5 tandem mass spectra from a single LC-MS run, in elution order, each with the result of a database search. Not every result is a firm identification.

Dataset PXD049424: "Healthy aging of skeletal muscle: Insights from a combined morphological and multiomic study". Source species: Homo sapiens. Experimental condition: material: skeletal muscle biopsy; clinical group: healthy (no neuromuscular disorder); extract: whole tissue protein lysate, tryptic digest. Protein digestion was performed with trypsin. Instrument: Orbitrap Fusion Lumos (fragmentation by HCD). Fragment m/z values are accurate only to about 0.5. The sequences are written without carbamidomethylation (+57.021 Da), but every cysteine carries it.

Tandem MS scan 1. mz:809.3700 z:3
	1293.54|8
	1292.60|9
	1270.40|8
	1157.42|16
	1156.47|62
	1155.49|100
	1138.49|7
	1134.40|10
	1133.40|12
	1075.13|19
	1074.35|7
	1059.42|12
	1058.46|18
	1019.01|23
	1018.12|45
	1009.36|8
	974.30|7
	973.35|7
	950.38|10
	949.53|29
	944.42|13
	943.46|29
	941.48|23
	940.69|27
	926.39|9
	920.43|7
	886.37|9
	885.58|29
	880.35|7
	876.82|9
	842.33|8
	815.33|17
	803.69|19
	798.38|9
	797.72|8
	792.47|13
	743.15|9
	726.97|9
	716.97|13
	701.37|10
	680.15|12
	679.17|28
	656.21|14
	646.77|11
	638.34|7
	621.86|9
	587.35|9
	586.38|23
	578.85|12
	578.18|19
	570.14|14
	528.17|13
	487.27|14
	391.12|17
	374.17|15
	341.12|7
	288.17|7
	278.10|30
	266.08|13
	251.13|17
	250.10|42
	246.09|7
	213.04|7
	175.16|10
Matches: {"NYLHQWMCHPDQNDVIQAR as its M+1 isotope": 0.99}
Ions assigned: 175.16 = y1; 246.09 = y2; 250.10 = a2; 278.10 = b2; 374.17 = y3; 391.12 = b3; 487.27 = y4; 528.17 = b4; 578.18 = y10(2+); 586.38 = y5; 587.35 = y5 isotope; 646.77 = y11(2+); 656.21 = b5; 701.37 = y6; 726.97 = y12(2+); 792.47 = y13(2+); 798.38 = y7-NH3; 815.33 = y7; 842.33 = b6; 885.58 = y14(2+); 920.43 = b14(2+); 926.39 = y8-NH3; 943.46 = y8; 944.42 = y8 isotope; 949.53 = y15(2+); 973.35 = b7; 1018.12 = y16(2+); 1058.46 = y9; 1059.42 = y9 isotope; 1074.35 = y17(2+); 1133.40 = b8; 1134.40 = b8 isotope; 1138.49 = y10-NH3; 1155.49 = y10; 1156.47 = y10 isotope; 1270.40 = b9; 1292.60 = y11; 1293.54 = y11 isotope

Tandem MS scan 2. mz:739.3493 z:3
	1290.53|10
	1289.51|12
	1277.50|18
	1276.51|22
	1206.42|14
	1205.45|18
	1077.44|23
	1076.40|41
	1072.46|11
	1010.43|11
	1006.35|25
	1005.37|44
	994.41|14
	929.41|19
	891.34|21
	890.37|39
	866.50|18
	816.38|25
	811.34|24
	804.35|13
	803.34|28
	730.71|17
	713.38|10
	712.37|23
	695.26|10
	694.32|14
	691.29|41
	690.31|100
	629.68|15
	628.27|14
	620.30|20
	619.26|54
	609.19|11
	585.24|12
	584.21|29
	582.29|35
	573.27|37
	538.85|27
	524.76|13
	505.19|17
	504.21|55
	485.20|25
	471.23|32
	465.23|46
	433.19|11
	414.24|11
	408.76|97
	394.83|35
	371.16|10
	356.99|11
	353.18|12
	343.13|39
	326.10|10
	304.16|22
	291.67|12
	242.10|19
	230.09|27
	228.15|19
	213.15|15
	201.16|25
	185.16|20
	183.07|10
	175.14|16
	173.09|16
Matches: {"NDLQLQVQAEADSLADAEER as its M+1 isotope": 0.60, "NDLQLQVQ[Deamidated]AEADSLADAEER": 0.20, "none of these": 0.20}
Ions assigned under the best match: 175.14 = y1; 230.09 = b2; 304.16 = y2; 326.10 = b3-NH3; 343.13 = b3; 433.19 = y3; 471.23 = b4; 504.21 = y4; 505.19 = y4 isotope; 538.85 = y10(2+); 584.21 = b5; 585.24 = b5 isotope; 619.26 = y5; 620.30 = y5 isotope; 690.31 = y6; 691.29 = y6 isotope; 712.37 = b6; 713.38 = b6 isotope; 803.34 = y7; 804.35 = y7 isotope; 811.34 = b7; 816.38 = y15(2+); 890.37 = y8; 891.34 = y8 isotope; 1005.37 = y9; 1006.35 = y9 isotope; 1010.43 = b9; 1076.40 = y10; 1077.44 = y10 isotope; 1205.45 = y11; 1206.42 = y11 isotope; 1276.51 = y12; 1277.50 = y12 isotope

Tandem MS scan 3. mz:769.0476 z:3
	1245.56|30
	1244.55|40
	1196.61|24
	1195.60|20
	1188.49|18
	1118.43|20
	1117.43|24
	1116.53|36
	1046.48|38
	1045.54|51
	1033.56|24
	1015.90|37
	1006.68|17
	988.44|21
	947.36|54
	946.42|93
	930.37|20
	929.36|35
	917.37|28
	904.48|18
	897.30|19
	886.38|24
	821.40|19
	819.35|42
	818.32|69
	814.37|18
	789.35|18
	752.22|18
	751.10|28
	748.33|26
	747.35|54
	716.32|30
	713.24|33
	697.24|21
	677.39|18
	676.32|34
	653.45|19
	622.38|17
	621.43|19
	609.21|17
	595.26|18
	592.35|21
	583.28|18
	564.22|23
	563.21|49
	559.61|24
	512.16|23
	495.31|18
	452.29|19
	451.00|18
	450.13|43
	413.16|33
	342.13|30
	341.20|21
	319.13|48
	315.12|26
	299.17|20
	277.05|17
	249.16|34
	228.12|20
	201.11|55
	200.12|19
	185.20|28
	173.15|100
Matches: {"SINPDEAVAYGAAVQAAILMGDK as its M+1 isotope": 0.40, "SIN[Deamidated]PDEAVAYGAAVQAAILMGDK": 0.30, "SINPDEAVAYGAAVQ[Deamidated]AAILMGDK": 0.05, "none of these": 0.25}
Ions assigned under the best match: 173.15 = a2; 201.11 = b2; 315.12 = b3; 319.13 = y3; 450.13 = y4; 451.00 = y4 isotope; 563.21 = y5; 564.22 = y5 isotope; 595.26 = b12(2+); 621.43 = b13-H2O(2+); 676.32 = y6; 677.39 = y6 isotope; 747.35 = y7; 748.33 = y7 isotope; 789.35 = y16(2+); 818.32 = y8; 819.35 = y8 isotope; 897.30 = b9; 946.42 = y9; 947.36 = y9 isotope; 1045.54 = y10; 1046.48 = y10 isotope; 1116.53 = y11; 1188.49 = b12; 1244.55 = y13; 1245.56 = y13 isotope

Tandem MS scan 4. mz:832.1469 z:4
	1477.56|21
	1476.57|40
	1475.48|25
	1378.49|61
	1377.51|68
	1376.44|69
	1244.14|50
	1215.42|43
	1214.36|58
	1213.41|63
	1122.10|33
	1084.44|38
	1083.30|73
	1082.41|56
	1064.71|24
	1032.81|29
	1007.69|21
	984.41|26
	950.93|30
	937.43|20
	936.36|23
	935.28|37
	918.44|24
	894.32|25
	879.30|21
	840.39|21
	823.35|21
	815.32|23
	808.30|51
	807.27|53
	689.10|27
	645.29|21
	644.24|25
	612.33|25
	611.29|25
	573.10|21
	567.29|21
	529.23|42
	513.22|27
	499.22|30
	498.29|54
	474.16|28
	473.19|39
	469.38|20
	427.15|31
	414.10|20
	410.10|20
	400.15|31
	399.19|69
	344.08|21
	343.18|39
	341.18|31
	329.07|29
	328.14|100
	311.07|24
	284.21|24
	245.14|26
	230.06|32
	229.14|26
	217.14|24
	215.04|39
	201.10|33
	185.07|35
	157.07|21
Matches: {"VDIVAINDPFIDLNYM[Oxidation]VYMFQYDSTHGK as its M+1 isotope": 0.55, "VDIVAINDPFIDLNYM[Oxidation]VYMFQ[Deamidated]YDSTHGK": 0.25, "VDIVAINDPFIDLN[Deamidated]YM[Oxidation]VYMFQYDSTHGK": 0.10, "none of these": 0.10}
Ions assigned under the best match: 215.04 = b2; 311.07 = b3-NH3; 328.14 = b3; 341.18 = y3; 410.10 = b4-NH3; 427.15 = b4; 469.38 = b9(2+); 498.29 = b5; 529.23 = y5; 611.29 = b6; 644.24 = y6; 807.27 = y7; 823.35 = b8-NH3; 840.39 = b8; 935.28 = y8; 936.36 = y8 isotope; 1064.71 = y17(2+); 1082.41 = y9; 1122.10 = b19(2+); 1213.41 = y10; 1214.36 = y10 isotope; 1376.44 = y11; 1377.51 = y11 isotope; 1475.48 = y12

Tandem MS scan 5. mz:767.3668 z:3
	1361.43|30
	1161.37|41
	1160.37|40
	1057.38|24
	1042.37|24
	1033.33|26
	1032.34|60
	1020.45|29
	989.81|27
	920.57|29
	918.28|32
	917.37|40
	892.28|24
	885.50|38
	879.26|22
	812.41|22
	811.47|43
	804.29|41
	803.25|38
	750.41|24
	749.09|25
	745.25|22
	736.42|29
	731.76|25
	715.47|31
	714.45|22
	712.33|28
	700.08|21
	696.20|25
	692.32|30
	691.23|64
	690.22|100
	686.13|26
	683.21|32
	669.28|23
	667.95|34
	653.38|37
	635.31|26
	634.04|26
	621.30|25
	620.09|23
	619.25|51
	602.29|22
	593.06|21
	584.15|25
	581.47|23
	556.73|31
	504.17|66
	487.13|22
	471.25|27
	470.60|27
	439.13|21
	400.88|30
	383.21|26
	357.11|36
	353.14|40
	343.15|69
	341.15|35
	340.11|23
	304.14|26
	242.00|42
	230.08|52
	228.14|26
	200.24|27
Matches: {"NDLQLQVQAEQDNLADAEER as its M+1 isotope": 0.85, "none of these": 0.15}
Ions assigned: 230.08 = b2; 304.14 = y2; 343.15 = b3; 471.25 = b4; 487.13 = y4-NH3; 504.17 = y4; 584.15 = b5; 619.25 = y5; 620.09 = y5 isotope; 690.22 = y6; 712.33 = b6; 745.25 = y13(2+); 749.09 = b13(2+); 803.25 = y7; 811.47 = b7; 812.41 = b7 isotope; 917.37 = y8; 1032.34 = y9; 1033.33 = y9 isotope; 1160.37 = y10